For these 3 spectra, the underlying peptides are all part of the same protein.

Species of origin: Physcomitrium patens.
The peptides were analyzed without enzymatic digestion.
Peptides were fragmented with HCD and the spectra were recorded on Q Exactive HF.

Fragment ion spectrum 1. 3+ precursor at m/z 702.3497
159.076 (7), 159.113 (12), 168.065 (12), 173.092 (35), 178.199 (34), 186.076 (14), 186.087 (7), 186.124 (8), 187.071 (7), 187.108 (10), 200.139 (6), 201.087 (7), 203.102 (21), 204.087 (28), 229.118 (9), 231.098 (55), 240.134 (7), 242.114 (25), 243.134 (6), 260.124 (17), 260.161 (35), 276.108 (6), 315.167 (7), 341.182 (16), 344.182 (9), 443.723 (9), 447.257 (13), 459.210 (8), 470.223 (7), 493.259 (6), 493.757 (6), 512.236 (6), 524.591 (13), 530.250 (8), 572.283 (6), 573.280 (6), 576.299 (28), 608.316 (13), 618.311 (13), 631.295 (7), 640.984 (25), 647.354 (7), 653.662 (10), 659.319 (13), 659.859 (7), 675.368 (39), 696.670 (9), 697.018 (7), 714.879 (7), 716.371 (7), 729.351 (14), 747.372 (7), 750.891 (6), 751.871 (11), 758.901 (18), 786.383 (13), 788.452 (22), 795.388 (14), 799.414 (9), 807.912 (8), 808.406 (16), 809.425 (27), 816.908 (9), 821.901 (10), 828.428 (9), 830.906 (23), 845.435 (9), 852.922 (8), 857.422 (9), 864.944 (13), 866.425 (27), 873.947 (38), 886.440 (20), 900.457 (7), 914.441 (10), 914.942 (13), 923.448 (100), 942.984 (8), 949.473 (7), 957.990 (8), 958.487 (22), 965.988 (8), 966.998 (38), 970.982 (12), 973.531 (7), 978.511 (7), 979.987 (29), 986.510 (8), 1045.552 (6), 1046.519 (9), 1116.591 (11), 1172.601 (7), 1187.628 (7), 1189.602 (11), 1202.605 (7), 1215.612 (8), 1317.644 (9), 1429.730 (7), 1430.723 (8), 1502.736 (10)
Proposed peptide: TELDATKSKAAAGEESAANLQ (high, 99%)
Ion assignments: 260.161 (y2+); 231.098 (b2+); 344.182 (b3+); 459.210 (b4+); 530.250 (b5+); 631.295 (b6+); 1045.552 (b10+); 1116.591 (b11+); 1187.628 (b12+); 1502.736 (b15+); 751.871 (b15++); 795.388 (b16++); 830.906 (b17++); 866.425 (b18++); 923.448 (b19++); 979.987 (b20++); 243.134 (y2-NH3+); 512.236 (b5-H2O+); 786.383 (b16-H2O++); 821.901 (b17-H2O++); 857.422 (b18-H2O++); 914.441 (b19-H2O++); 970.982 (b20-H2O++); 203.102 (a2+); 696.670 (precursor-NH3+++); 914.942 (b19-H2O++ 13C)
Further peaks fit a co-eluting peptide: TASVETAQKTDNALVEKSVN (3+), giving 173.092 (b2+); 260.124 (b3+); 447.257 (y4+); 576.299 (y5+); 675.368 (y6+); 788.452 (y7+); 973.531 (y9+); 1189.602 (y11+); 1430.723 (b14+)

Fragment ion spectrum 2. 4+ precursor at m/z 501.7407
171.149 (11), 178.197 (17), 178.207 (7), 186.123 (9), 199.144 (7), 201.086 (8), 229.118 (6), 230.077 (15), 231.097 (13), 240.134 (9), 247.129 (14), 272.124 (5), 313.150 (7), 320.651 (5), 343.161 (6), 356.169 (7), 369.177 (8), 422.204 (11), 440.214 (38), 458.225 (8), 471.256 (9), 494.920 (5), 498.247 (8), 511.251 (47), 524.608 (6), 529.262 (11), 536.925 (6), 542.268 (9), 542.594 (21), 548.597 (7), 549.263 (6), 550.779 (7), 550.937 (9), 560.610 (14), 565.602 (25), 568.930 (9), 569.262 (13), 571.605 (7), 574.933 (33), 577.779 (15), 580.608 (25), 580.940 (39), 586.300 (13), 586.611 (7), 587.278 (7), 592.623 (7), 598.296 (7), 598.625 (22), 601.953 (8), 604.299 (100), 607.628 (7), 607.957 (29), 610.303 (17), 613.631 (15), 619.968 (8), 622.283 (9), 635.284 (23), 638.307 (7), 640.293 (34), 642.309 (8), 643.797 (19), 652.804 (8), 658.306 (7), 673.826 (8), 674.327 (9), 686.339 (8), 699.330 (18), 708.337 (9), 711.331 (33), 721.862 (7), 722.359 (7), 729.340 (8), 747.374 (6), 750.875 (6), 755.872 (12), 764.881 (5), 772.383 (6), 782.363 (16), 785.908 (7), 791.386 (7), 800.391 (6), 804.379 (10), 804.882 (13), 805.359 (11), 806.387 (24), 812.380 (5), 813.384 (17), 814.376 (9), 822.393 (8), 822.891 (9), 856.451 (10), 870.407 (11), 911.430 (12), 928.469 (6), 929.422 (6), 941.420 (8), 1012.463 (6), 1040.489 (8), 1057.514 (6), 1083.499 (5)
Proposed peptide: EEKAAEAAEKDDKIDNVE (high, 99%)
Ion assignments: 247.129 (y2+); 638.307 (y11++); 673.826 (y12++); 458.225 (b4+); 529.262 (b5+); 658.306 (b6+); 729.340 (b7+); 929.422 (b9+); 1057.514 (b10+); 708.337 (b13++); 764.881 (b14++); 822.393 (b15++); 548.597 (b15+++); 586.611 (b16+++); 229.118 (y2-H2O+); 343.161 (y3-H2O+); 369.177 (b3-H2O+); 440.214 (b4-H2O+); 511.251 (b5-H2O+); 640.293 (b6-H2O+); 320.651 (b6-H2O++); 711.331 (b7-H2O+); 356.169 (b7-H2O++); 782.363 (b8-H2O+); 1040.489 (b10-NH3+); 635.284 (b12-H2O++); 699.330 (b13-H2O++); 755.872 (b14-H2O++); 813.384 (b15-H2O++); 870.407 (b16-H2O++); 231.097 (a2+); 272.124 (int(AAE)); 471.256 (int(KIDN)); 674.327 (y12++ 13C); 822.891 (b15++ 13C)

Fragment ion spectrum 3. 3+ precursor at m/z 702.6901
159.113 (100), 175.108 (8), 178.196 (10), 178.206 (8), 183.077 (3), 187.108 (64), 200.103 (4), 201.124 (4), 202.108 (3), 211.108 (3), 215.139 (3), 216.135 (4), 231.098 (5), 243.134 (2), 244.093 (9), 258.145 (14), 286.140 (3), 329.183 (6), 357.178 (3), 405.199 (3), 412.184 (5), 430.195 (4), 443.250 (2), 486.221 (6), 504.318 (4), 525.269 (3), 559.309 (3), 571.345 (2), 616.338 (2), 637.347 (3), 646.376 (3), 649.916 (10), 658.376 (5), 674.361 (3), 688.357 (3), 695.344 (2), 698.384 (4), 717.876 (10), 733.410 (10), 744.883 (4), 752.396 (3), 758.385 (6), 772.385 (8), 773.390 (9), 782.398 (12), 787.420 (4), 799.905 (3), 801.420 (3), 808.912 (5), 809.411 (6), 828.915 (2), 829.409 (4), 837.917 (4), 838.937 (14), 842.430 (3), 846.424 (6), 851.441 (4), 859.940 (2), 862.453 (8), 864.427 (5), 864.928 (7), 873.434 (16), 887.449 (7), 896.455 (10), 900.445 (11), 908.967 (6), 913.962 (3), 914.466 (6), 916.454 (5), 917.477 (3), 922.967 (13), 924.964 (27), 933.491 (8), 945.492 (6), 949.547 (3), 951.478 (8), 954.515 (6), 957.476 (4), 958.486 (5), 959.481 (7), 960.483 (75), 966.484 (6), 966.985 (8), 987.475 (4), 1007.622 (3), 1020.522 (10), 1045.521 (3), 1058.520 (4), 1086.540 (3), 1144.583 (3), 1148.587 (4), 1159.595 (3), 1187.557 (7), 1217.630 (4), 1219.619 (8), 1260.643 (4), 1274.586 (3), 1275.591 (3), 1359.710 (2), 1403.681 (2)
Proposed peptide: SVAGDLESKAQSAESKLTEVG (high, 99%)
Ion assignments: 175.108 (y2+); 405.199 (y4+); 646.376 (y6+); 733.410 (y7+); 862.453 (y8+); 933.491 (y9+); 1020.522 (y10+); 1148.587 (y11+); 1219.619 (y12+); 674.361 (y13++); 717.876 (y14++); 782.398 (y15++); 838.937 (y16++); 896.455 (y17++); 924.964 (y18++); 960.483 (y19++); 187.108 (b2+); 258.145 (b3+); 430.195 (b5+); 887.449 (b9+); 958.486 (b10+); 1086.540 (b11+); 851.441 (b17++); 966.484 (b19++); 286.140 (y3-H2O+); 773.390 (y15-H2O++); 951.478 (y19-H2O++); 412.184 (b5-H2O+); 525.269 (b6-H2O+); 842.430 (b17-H2O++); 957.476 (b19-H2O++); 159.113 (a2+); 200.103 (int(AQ)); 215.139 (int(LT)); 216.135 (int(SK)); 231.098 (int(TE)); 243.134 (int(LE)); 244.093 (int(AGD)); 357.178 (int(AGDL)); 443.250 (int(LTEV)); 966.985 (b19++ 13C)

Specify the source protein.
Uncharacterized protein (LOC112291213, A0A2K1JGM8).

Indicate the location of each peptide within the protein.
SVAGDLESKAQSAESKLTEVG (224-244), EEKAAEAAEKDDKIDNVE (388-405), TELDATKSKAAAGEESAANLQ (427-447).

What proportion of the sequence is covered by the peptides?
They cover 60 of 586 residues (10%).